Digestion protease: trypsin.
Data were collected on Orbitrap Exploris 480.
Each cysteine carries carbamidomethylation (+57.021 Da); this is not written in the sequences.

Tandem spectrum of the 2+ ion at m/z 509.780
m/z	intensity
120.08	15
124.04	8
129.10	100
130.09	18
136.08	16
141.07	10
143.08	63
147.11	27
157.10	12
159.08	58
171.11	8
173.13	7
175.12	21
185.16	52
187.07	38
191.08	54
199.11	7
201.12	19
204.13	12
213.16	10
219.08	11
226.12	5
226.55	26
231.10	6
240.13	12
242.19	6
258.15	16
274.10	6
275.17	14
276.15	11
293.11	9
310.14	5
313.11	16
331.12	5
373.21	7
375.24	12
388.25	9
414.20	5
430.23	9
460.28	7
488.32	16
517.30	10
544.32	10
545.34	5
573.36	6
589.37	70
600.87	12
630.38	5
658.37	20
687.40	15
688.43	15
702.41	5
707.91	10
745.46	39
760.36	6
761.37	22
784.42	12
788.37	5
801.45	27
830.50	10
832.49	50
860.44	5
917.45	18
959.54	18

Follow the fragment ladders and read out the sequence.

Neutral mass 1017.545 Da (precursor m/z 509.780, 2+).

y ions read from the C-terminal end; the starting point is water plus a proton (19.018):
y1 175.12: +156.10 = R
y3 375.24: +200.12 = a gap that may be L/I + S, or T + V (this step gives no order)
y4 488.32: +113.08 = L/I
y5 589.37: +101.05 = T
y6 688.43: +99.06 = V
y7 745.46: +57.03 = G
y8 832.49: +87.03 = S
The whole peptide (MH+) lies 186.06 above the last y ion, matching a gap that may be W, or A + D, or E + G (this step gives no order)

b series, N-terminal residue first, counted from a proton (1.007):
b 187.07: +186.06 = a gap that may be W, or A + D, or E + G (this step gives no order)
b 274.10: +87.03 = S
b 331.12: +57.02 = G

The steps fix [gap 186.06]SGVTL[gap 200.12]R, where a mass stands for residues that they leave open. L is written for L/I.

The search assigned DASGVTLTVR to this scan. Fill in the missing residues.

186.06 Da is DA, whose residues add up to 186.064.
200.12 Da is TV, whose residues add up to 200.116.
Calculated mass 1017.545 Da; observed 1017.545 Da.

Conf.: 0.99
Fragment assignments: a2 at 159.08, y1 at 175.12, b2 at 187.07, internal GVT-H2O at 240.13, internal GVT at 258.15, b3 at 274.10, b4-H2O at 313.11, b4 at 331.12, y3 at 375.24, y4 at 488.32, y5 at 589.37, y6 at 688.43, y7 at 745.46, y8 at 832.49